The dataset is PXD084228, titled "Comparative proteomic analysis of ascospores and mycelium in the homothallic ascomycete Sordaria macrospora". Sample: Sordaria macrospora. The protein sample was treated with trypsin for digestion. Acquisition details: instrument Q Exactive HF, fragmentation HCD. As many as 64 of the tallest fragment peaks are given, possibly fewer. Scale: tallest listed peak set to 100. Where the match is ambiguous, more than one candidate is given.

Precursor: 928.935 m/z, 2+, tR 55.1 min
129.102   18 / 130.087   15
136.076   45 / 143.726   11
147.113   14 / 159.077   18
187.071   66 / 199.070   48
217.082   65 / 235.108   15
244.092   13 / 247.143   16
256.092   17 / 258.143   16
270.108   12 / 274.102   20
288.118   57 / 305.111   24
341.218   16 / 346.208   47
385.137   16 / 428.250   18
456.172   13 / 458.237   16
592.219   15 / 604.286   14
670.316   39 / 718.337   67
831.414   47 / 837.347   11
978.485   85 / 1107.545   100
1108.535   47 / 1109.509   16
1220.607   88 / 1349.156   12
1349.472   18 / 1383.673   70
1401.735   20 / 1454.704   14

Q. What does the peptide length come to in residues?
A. 16 residues.

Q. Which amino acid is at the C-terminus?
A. Lysine (K)

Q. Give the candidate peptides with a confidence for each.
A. GESEAYLEFLNEEAQK
Estimated confidence: 99%
Could also be: none close

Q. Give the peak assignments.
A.
y1-H2O: 129.102
y1-NH3: 130.087
imm. Y: 136.076
y1: 147.113
a2: 159.077
b2: 187.071
int. ES-H2O: 199.070
int. ES: 217.082
int. AY: 235.108
int. NE: 244.092
b3-H2O: 256.092
y2-NH3: 258.143
int. SEA-H2O: 270.108
b3: 274.102
int. SEA: 288.118
y3: 346.208
b4-H2O: 385.137
b5-H2O: 456.172
y5: 604.286
y6: 718.337
y7: 831.414
y8: 978.485
y9: 1107.545
y10: 1220.607
y11: 1383.673
y12: 1454.704

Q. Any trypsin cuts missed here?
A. Zero.